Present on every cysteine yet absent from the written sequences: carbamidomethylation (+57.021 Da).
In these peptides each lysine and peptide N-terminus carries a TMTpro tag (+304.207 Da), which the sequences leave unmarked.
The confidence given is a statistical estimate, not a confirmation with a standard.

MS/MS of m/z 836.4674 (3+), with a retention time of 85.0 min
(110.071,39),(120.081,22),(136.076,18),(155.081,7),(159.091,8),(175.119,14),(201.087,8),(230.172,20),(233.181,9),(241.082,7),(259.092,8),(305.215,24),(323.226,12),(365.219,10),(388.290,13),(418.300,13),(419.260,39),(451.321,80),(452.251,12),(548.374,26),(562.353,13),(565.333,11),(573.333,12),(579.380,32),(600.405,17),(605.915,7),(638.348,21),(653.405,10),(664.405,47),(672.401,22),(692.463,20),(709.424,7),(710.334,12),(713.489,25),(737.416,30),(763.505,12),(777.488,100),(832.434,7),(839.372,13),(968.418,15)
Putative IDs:
#1 M[Oxidation]LVIPPGLSEEEEALQK | 99%
Modifications: oxidation on M1; Calculated monoisotopic mass: 2506.3850 Da; Explained intensity: 49%; Cleavages seen: 8 of 16; Measured neutral mass: 2506.380 Da
Ions assigned:
(110.071,39) [none],(120.081,22) [none],(136.076,18) [none],(155.081,7) [none],(159.091,8) [none],(175.119,14) [none],(201.087,8) [none],(230.172,20) [none],(233.181,9) [none],(241.082,7) [none],(259.092,8) [none],(305.215,24) [whole tag],(323.226,12) [none],(365.219,10) [int IPPG],(388.290,13) [none],(418.300,13) [none],(419.260,39) [none],(451.321,80) [y1],(452.251,12) [b1],(548.374,26) [none],(562.353,13) [y2-NH3],(565.333,11) [b2],(573.333,12) [none],(579.380,32) [y2],(600.405,17) [b3-CH4SO],(605.915,7) [none],(638.348,21) [none],(653.405,10) [none],(664.405,47) [b3],(672.401,22) [none],(692.463,20) [y3],(709.424,7) [none],(710.334,12) [none],(713.489,25) [b4-CH4SO],(737.416,30) [none],(763.505,12) [y4],(777.488,100) [b4],(832.434,7) [none],(839.372,13) [none],(968.418,15) [none]

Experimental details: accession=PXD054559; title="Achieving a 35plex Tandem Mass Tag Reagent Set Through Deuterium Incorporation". Organism of origin: Homo sapiens. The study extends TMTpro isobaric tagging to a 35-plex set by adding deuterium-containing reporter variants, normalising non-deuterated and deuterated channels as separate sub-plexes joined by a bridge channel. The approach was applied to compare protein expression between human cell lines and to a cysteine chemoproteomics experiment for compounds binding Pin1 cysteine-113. The protein sample was treated with trypsin for digestion. Fragmentation was carried out by HCD.